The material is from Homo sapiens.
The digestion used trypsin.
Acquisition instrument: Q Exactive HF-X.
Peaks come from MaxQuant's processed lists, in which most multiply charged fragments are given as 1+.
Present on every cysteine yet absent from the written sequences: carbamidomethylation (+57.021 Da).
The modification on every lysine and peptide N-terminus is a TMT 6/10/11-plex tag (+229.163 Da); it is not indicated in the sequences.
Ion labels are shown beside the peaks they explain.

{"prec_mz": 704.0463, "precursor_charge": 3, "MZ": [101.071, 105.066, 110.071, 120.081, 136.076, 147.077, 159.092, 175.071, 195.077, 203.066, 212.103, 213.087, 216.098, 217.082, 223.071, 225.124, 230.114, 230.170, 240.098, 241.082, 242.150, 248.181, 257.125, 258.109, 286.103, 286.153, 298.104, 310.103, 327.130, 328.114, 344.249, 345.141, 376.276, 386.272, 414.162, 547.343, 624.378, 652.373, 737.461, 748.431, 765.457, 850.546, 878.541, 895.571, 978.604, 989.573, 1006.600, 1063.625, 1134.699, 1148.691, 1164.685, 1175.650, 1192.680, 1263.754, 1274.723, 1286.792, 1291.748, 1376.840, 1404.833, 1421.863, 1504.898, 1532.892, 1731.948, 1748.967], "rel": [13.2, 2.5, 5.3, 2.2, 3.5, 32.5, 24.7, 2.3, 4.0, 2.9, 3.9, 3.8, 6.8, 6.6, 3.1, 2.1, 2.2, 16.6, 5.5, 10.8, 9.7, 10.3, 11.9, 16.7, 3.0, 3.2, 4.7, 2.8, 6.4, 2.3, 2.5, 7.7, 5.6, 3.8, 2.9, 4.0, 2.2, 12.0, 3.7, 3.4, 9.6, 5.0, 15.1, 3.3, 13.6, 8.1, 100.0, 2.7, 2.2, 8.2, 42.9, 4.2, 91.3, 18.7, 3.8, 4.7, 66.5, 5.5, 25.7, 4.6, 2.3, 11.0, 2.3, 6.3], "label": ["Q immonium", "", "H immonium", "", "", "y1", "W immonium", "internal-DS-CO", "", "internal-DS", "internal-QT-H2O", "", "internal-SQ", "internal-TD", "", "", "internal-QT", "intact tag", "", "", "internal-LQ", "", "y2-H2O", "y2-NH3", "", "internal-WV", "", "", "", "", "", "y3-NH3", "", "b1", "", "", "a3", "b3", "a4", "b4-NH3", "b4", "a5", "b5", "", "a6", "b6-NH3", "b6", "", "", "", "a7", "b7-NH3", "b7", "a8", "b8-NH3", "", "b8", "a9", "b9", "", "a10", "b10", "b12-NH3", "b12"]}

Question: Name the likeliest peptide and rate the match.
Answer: {"RHEILQWVLQTDSQQ": "secure"}